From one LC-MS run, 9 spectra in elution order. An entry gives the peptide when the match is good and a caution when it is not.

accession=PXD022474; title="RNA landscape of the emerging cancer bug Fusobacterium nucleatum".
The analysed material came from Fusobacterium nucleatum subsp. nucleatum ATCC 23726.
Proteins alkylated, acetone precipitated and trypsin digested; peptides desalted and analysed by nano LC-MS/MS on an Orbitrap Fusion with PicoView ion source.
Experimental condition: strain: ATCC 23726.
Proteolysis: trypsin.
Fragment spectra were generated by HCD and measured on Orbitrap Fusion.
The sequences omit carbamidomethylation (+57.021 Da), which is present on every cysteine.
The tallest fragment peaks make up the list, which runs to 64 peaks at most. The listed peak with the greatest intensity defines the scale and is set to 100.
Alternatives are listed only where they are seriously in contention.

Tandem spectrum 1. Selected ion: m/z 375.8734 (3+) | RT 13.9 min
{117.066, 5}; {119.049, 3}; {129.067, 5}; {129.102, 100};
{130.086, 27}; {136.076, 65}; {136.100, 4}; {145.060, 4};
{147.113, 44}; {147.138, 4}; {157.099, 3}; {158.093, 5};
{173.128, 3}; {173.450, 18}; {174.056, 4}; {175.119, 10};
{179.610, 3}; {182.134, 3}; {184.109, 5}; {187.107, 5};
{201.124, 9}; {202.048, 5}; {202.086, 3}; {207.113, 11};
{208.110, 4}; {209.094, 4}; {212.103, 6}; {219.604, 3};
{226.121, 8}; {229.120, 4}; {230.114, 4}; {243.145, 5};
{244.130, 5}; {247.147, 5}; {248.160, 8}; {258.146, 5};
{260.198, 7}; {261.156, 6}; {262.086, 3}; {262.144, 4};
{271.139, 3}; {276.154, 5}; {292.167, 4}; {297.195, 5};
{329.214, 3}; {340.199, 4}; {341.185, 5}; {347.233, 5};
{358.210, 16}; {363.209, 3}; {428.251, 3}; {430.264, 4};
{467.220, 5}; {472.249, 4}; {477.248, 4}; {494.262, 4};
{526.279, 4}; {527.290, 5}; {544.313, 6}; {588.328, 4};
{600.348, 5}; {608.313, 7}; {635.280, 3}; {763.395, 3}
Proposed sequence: YKAYKNPNK (0.95)
Mods: none; Molecular formula: C52H80N14O14; Calculated mass: 1124.5978 Da; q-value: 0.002; From protein: CinA-like protein (FN1929, Q8RHR9); Measured neutral mass: 1124.598 Da
Fragment assignments:
{117.066, 5} (unassigned); {119.049, 3} (unassigned); {129.067, 5} (unassigned); {129.102, 100} (y1-H2O);
{130.086, 27} (y1-NH3); {136.076, 65} (immonium Y); {136.100, 4} (unassigned); {145.060, 4} (unassigned);
{147.113, 44} (y1); {147.138, 4} (unassigned); {157.099, 3} (unassigned); {158.093, 5} (unassigned);
{173.128, 3} (unassigned); {173.450, 18} (unassigned); {174.056, 4} (unassigned); {175.119, 10} (unassigned);
{179.610, 3} (y3(2+)); {182.134, 3} (unassigned); {184.109, 5} (unassigned); {187.107, 5} (unassigned);
{201.124, 9} (unassigned); {202.048, 5} (unassigned); {202.086, 3} (unassigned); {207.113, 11} (unassigned);
{208.110, 4} (unassigned); {209.094, 4} (unassigned); {212.103, 6} (unassigned); {219.604, 3} (unassigned);
{226.121, 8} (unassigned); {229.120, 4} (unassigned); {230.114, 4} (unassigned); {243.145, 5} (y2-H2O);
{244.130, 5} (y2-NH3); {247.147, 5} (unassigned); {248.160, 8} (unassigned); {258.146, 5} (unassigned);
{260.198, 7} (unassigned); {261.156, 6} (y2); {262.086, 3} (unassigned); {262.144, 4} (unassigned);
{271.139, 3} (unassigned); {276.154, 5} (unassigned); {292.167, 4} (b2); {297.195, 5} (unassigned);
{329.214, 3} (unassigned); {340.199, 4} (y3-H2O); {341.185, 5} (y3-NH3); {347.233, 5} (unassigned);
{358.210, 16} (y3); {363.209, 3} (b3); {428.251, 3} (unassigned); {430.264, 4} (unassigned);
{467.220, 5} (unassigned); {472.249, 4} (y4); {477.248, 4} (int. AYKN); {494.262, 4} (unassigned);
{526.279, 4} (unassigned); {527.290, 5} (unassigned); {544.313, 6} (unassigned); {588.328, 4} (unassigned);
{600.348, 5} (y5); {608.313, 7} (unassigned); {635.280, 3} (unassigned); {763.395, 3} (unassigned)

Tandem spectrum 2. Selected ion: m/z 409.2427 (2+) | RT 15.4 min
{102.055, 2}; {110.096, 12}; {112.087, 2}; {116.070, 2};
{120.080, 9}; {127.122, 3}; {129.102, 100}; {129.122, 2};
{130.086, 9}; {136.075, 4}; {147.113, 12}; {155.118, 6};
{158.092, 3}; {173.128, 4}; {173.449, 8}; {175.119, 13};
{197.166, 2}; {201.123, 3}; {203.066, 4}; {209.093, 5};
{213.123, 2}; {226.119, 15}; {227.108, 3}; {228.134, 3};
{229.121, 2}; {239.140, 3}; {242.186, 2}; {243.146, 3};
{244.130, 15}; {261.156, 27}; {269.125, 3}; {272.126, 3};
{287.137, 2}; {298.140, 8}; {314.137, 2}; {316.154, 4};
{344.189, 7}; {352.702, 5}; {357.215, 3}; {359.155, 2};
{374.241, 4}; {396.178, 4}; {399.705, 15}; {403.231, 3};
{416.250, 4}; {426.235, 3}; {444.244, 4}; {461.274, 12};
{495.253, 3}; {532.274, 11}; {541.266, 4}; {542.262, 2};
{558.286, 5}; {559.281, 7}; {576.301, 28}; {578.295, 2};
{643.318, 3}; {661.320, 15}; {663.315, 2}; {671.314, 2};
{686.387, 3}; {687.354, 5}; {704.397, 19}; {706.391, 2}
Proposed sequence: IKDSINK (0.95)
Mods: none; Molecular formula: C35H64N10O12; Calculated mass: 816.4705 Da; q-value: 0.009; From protein: Aminotransferase (HMPREF0397_0747, D5RC12); Measured neutral mass: 816.471 Da
Fragment assignments:
{102.055, 2} (unassigned); {110.096, 12} (unassigned); {112.087, 2} (unassigned); {116.070, 2} (unassigned);
{120.080, 9} (unassigned); {127.122, 3} (unassigned); {129.102, 100} (y1-H2O); {129.122, 2} (unassigned);
{130.086, 9} (y1-NH3); {136.075, 4} (unassigned); {147.113, 12} (y1); {155.118, 6} (unassigned);
{158.092, 3} (unassigned); {173.128, 4} (unassigned); {173.449, 8} (unassigned); {175.119, 13} (unassigned);
{197.166, 2} (unassigned); {201.123, 3} (unassigned); {203.066, 4} (unassigned); {209.093, 5} (unassigned);
{213.123, 2} (unassigned); {226.119, 15} (unassigned); {227.108, 3} (unassigned); {228.134, 3} (unassigned);
{229.121, 2} (unassigned); {239.140, 3} (unassigned); {242.186, 2} (b2); {243.146, 3} (y2-H2O);
{244.130, 15} (y2-NH3); {261.156, 27} (y2); {269.125, 3} (unassigned); {272.126, 3} (unassigned);
{287.137, 2} (unassigned); {298.140, 8} (int. DSI-H2O); {314.137, 2} (unassigned); {316.154, 4} (int. DSI);
{344.189, 7} (y6-NH3(2+)); {352.702, 5} (y6(2+)); {357.215, 3} (b3); {359.155, 2} (unassigned);
{374.241, 4} (y3); {396.178, 4} (unassigned); {399.705, 15} (unassigned); {403.231, 3} (unassigned);
{416.250, 4} (a4); {426.235, 3} (b4-H2O); {444.244, 4} (b4); {461.274, 12} (y4);
{495.253, 3} (unassigned); {532.274, 11} (unassigned); {541.266, 4} (unassigned); {542.262, 2} (unassigned);
{558.286, 5} (y5-H2O); {559.281, 7} (unassigned); {576.301, 28} (y5); {578.295, 2} (unassigned);
{643.318, 3} (unassigned); {661.320, 15} (unassigned); {663.315, 2} (unassigned); {671.314, 2} (unassigned);
{686.387, 3} (y6-H2O); {687.354, 5} (unassigned); {704.397, 19} (y6); {706.391, 2} (unassigned)

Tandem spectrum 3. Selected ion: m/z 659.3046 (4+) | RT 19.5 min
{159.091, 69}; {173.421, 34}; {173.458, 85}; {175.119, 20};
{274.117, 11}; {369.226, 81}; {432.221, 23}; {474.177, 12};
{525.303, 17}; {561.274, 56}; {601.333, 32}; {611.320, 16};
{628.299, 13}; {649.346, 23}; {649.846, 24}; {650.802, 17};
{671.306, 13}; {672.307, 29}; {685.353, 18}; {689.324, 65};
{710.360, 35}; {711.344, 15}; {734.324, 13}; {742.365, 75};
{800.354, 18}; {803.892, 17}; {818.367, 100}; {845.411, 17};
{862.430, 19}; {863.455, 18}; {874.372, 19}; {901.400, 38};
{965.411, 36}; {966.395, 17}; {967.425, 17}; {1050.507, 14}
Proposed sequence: KLKEVHEGQATM(ox)DWM(ox)EQEQER (0.90)
Mods: oxidation on M12 and oxidation on M15; Molecular formula: C109H172N32O40S2; Calculated mass: 2633.1850 Da; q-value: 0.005; From protein: Elongation factor G (fusA, Q8R602); Measured neutral mass: 2633.189 Da
Fragment assignments:
{159.091, 69} (immonium W); {173.421, 34} (unassigned); {173.458, 85} (unassigned); {175.119, 20} (y1);
{274.117, 11} (unassigned); {369.226, 81} (unassigned); {432.221, 23} (y3); {474.177, 12} (unassigned);
{525.303, 17} (unassigned); {561.274, 56} (unassigned); {601.333, 32} (unassigned); {611.320, 16} (unassigned);
{628.299, 13} (unassigned); {649.346, 23} (unassigned); {649.846, 24} (unassigned); {650.802, 17} (unassigned);
{671.306, 13} (y5-H2O); {672.307, 29} (unassigned); {685.353, 18} (unassigned); {689.324, 65} (y5);
{710.360, 35} (unassigned); {711.344, 15} (unassigned); {734.324, 13} (unassigned); {742.365, 75} (b13(2+));
{800.354, 18} (y6-H2O); {803.892, 17} (unassigned); {818.367, 100} (y6); {845.411, 17} (unassigned);
{862.430, 19} (unassigned); {863.455, 18} (unassigned); {874.372, 19} (unassigned); {901.400, 38} (y7-CH4SO);
{965.411, 36} (y7); {966.395, 17} (unassigned); {967.425, 17} (unassigned); {1050.507, 14} (unassigned)

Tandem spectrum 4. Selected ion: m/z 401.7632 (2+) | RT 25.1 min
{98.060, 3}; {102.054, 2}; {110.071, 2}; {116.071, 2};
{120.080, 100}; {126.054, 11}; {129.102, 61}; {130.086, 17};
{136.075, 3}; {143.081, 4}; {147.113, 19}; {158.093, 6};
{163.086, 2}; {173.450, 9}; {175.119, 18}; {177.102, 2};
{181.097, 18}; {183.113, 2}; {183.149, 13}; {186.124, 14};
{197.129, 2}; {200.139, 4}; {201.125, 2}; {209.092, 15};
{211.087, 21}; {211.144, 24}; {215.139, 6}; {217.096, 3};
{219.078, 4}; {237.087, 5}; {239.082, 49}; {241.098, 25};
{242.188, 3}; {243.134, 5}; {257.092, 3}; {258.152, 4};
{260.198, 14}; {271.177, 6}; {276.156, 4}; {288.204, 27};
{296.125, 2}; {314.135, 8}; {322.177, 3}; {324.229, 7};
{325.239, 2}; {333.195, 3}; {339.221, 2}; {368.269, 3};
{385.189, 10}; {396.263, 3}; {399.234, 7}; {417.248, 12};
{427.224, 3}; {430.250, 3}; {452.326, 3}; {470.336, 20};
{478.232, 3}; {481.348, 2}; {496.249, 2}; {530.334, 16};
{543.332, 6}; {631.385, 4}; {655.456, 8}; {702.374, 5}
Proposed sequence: unknown
Measured neutral mass: 801.512 Da

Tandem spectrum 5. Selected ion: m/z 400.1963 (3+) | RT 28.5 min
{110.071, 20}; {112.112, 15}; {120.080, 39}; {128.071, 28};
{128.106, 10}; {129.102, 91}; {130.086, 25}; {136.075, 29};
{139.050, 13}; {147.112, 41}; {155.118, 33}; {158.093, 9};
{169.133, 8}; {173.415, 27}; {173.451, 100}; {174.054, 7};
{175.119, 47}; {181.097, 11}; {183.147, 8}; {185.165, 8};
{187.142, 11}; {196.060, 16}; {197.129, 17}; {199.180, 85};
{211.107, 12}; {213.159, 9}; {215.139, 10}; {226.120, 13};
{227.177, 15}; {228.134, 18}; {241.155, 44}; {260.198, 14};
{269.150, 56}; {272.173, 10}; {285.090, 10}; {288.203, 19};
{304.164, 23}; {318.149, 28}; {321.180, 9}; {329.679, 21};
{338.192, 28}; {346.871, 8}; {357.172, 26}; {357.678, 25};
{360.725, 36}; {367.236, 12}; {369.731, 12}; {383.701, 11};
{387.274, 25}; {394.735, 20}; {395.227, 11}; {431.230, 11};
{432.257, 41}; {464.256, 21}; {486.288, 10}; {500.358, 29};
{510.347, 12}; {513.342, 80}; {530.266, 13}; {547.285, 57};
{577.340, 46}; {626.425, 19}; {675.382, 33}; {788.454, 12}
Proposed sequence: no peptide assigned
Measured neutral mass: 1197.567 Da

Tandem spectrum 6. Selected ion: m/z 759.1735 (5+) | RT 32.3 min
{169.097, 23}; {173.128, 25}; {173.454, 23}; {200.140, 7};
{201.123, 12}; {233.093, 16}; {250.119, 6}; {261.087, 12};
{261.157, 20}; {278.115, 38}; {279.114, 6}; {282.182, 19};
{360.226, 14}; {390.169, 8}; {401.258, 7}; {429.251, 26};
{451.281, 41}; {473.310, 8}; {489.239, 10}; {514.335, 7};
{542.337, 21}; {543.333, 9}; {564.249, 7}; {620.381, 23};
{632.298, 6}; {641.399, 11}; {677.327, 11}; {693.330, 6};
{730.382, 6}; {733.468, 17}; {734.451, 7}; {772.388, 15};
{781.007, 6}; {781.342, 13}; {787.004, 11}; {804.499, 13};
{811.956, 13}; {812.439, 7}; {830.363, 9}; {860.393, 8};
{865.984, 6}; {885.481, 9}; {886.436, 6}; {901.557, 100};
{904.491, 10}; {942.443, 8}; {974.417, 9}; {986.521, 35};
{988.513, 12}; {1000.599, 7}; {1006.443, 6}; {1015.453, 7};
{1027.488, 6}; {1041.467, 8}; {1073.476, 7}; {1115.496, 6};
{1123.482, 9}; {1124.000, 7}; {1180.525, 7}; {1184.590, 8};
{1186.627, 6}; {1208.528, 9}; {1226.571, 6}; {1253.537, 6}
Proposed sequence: YNTDFDNENIHLKDPHGDYSM(ox)IGVVPAIFIVNK (0.90)
Mods: oxidation on M21; Molecular formula: C171H255N43O53S; Calculated mass: 3790.8301 Da; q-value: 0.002; From protein: DUF1858 domain-containing protein (HMPREF0397_1696, D5RER1); Measured neutral mass: 3790.831 Da
Fragment assignments:
{169.097, 23} (unassigned); {173.128, 25} (unassigned); {173.454, 23} (unassigned); {200.140, 7} (unassigned);
{201.123, 12} (unassigned); {233.093, 16} (unassigned); {250.119, 6} (a2); {261.087, 12} (b2-NH3);
{261.157, 20} (y2); {278.115, 38} (b2); {279.114, 6} (unassigned); {282.182, 19} (int. PAI);
{360.226, 14} (y3); {390.169, 8} (unassigned); {401.258, 7} (unassigned); {429.251, 26} (int. PAIF);
{451.281, 41} (y8(2+)); {473.310, 8} (y4); {489.239, 10} (unassigned); {514.335, 7} (unassigned);
{542.337, 21} (int. PAIFI); {543.333, 9} (unassigned); {564.249, 7} (unassigned); {620.381, 23} (y5);
{632.298, 6} (unassigned); {641.399, 11} (unassigned); {677.327, 11} (unassigned); {693.330, 6} (unassigned);
{730.382, 6} (unassigned); {733.468, 17} (y6); {734.451, 7} (unassigned); {772.388, 15} (unassigned);
{781.007, 6} (unassigned); {781.342, 13} (unassigned); {787.004, 11} (unassigned); {804.499, 13} (y7);
{811.956, 13} (unassigned); {812.439, 7} (unassigned); {830.363, 9} (unassigned); {860.393, 8} (b14(2+));
{865.984, 6} (unassigned); {885.481, 9} (unassigned); {886.436, 6} (unassigned); {901.557, 100} (y8);
{904.491, 10} (unassigned); {942.443, 8} (unassigned); {974.417, 9} (unassigned); {986.521, 35} (unassigned);
{988.513, 12} (y18(2+)); {1000.599, 7} (unassigned); {1006.443, 6} (unassigned); {1015.453, 7} (unassigned);
{1027.488, 6} (unassigned); {1041.467, 8} (unassigned); {1073.476, 7} (unassigned); {1115.496, 6} (unassigned);
{1123.482, 9} (unassigned); {1124.000, 7} (unassigned); {1180.525, 7} (unassigned); {1184.590, 8} (unassigned);
{1186.627, 6} (unassigned); {1208.528, 9} (unassigned); {1226.571, 6} (unassigned); {1253.537, 6} (b21-NH3(2+))

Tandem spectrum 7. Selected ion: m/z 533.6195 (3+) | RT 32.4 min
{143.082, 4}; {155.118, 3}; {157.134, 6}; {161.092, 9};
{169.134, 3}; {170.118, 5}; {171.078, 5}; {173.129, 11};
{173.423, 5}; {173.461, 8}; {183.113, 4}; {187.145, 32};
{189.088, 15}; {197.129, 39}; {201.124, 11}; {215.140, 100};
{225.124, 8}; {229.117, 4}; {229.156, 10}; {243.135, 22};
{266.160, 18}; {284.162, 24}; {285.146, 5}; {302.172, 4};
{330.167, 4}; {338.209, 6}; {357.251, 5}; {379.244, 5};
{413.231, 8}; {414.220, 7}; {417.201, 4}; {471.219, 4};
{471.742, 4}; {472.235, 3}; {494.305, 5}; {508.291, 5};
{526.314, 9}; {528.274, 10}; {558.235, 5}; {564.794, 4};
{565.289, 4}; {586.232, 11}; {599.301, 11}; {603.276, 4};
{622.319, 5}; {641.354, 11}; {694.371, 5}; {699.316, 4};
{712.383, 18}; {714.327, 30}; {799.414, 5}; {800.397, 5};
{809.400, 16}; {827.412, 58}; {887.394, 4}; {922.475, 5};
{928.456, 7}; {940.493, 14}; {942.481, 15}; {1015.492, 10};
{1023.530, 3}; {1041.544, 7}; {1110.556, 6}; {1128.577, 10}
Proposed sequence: EILSTIDADFHKLP (0.95)
Mods: none; Molecular formula: C73H115N17O23; Calculated mass: 1597.8352 Da; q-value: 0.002; From protein: Uncharacterized protein (HMPREF0397_1798, D5RF13); Measured neutral mass: 1597.837 Da
Fragment assignments:
{143.082, 4} (unassigned); {155.118, 3} (unassigned); {157.134, 6} (unassigned); {161.092, 9} (unassigned);
{169.134, 3} (unassigned); {170.118, 5} (unassigned); {171.078, 5} (unassigned); {173.129, 11} (unassigned);
{173.423, 5} (unassigned); {173.461, 8} (unassigned); {183.113, 4} (unassigned); {187.145, 32} (unassigned);
{189.088, 15} (unassigned); {197.129, 39} (unassigned); {201.124, 11} (unassigned); {215.140, 100} (a2);
{225.124, 8} (b2-H2O); {229.117, 4} (unassigned); {229.156, 10} (y2); {243.135, 22} (b2);
{266.160, 18} (unassigned); {284.162, 24} (int. LST-H2O); {285.146, 5} (unassigned); {302.172, 4} (int. LST);
{330.167, 4} (int. TID); {338.209, 6} (b3-H2O); {357.251, 5} (y3); {379.244, 5} (int. HKL);
{413.231, 8} (int. FHK); {414.220, 7} (y7(2+)); {417.201, 4} (int. STID); {471.219, 4} (unassigned);
{471.742, 4} (y8(2+)); {472.235, 3} (unassigned); {494.305, 5} (y4); {508.291, 5} (unassigned);
{526.314, 9} (int. FHKL); {528.274, 10} (y9(2+)); {558.235, 5} (unassigned); {564.794, 4} (unassigned);
{565.289, 4} (unassigned); {586.232, 11} (unassigned); {599.301, 11} (unassigned); {603.276, 4} (unassigned);
{622.319, 5} (y11(2+)); {641.354, 11} (unassigned); {694.371, 5} (unassigned); {699.316, 4} (unassigned);
{712.383, 18} (unassigned); {714.327, 30} (unassigned); {799.414, 5} (unassigned); {800.397, 5} (unassigned);
{809.400, 16} (unassigned); {827.412, 58} (unassigned); {887.394, 4} (unassigned); {922.475, 5} (unassigned);
{928.456, 7} (unassigned); {940.493, 14} (unassigned); {942.481, 15} (y8); {1015.492, 10} (unassigned);
{1023.530, 3} (unassigned); {1041.544, 7} (unassigned); {1110.556, 6} (unassigned); {1128.577, 10} (unassigned)

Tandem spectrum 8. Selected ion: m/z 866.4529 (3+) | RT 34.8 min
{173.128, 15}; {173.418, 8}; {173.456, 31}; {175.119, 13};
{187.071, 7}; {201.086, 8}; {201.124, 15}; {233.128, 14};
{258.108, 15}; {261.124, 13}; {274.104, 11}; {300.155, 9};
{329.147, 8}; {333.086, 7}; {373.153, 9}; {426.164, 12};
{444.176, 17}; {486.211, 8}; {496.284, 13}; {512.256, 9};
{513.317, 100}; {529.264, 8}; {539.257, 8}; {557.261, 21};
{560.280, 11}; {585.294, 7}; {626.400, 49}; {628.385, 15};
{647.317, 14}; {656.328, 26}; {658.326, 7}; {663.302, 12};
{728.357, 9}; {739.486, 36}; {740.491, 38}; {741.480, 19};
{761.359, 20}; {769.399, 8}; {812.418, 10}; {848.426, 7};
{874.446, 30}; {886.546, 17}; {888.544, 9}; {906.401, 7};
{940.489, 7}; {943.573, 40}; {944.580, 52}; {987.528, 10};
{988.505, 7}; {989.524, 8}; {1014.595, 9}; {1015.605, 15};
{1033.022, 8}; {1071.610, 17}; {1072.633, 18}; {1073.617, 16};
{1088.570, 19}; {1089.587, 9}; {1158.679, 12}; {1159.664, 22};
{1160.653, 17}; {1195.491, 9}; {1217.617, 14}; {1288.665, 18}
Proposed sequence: no peptide assigned
Measured neutral mass: 2596.337 Da

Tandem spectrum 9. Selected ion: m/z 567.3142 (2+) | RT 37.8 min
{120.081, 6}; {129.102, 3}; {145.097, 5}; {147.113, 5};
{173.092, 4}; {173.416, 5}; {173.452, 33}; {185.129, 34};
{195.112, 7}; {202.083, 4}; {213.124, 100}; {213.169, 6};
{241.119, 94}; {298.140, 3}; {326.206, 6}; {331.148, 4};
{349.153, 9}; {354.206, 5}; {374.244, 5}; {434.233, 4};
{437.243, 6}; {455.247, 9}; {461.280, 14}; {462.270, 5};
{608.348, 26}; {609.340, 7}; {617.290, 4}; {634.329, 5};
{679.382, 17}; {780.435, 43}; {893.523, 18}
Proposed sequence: unknown
Measured neutral mass: 1132.614 Da